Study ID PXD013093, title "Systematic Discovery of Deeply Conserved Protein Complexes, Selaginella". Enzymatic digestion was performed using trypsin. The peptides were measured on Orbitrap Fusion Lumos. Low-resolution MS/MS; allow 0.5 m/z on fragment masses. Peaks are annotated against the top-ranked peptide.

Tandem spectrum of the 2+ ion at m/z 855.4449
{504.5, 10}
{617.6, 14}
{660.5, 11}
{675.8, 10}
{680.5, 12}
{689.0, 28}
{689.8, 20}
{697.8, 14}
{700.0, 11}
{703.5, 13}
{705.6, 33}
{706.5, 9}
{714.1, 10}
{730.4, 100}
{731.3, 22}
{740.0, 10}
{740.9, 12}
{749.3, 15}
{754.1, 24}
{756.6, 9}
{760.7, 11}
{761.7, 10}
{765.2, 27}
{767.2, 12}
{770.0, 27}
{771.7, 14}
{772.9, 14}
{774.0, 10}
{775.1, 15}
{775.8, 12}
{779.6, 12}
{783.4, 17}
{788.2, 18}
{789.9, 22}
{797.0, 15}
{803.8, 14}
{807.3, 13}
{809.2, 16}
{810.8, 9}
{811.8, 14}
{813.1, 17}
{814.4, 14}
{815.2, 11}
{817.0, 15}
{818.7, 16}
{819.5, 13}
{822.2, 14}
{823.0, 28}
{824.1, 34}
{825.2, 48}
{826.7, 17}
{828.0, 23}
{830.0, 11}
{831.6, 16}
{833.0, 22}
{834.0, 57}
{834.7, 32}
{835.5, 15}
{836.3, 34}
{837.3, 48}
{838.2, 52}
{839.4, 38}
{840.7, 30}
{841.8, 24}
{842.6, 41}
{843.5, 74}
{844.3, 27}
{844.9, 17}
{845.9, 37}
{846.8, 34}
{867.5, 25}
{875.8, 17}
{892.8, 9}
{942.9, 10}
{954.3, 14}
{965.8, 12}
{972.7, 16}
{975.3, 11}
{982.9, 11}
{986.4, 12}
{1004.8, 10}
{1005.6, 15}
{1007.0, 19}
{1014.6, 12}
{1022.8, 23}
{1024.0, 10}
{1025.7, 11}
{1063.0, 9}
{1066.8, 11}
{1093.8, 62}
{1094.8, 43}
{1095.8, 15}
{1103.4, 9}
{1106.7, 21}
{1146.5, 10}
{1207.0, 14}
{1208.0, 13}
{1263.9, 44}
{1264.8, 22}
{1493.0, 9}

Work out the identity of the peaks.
{"705.6": "y7", "818.7": "y8", "875.8": "y9", "1022.8": "y10", "1093.8": "y11", "1207.0": "y12", "1263.9": "y13", "504.5": "b5", "617.6": "b6", "1005.6": "b10", "1106.7": "b11", "1493.0": "b15", "660.5": "a7", "706.5": "y7 iso1", "1024.0": "y10 iso1", "1094.8": "y11 iso1", "1208.0": "y12 iso1"}

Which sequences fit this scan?
1. FADIGIAM(ox)GITGTEVAK (99%)

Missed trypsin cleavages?
None.

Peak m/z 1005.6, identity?
mz=1005.6; ion=b10; description=the first 10 residues (FADIGIAMGI), charge 1+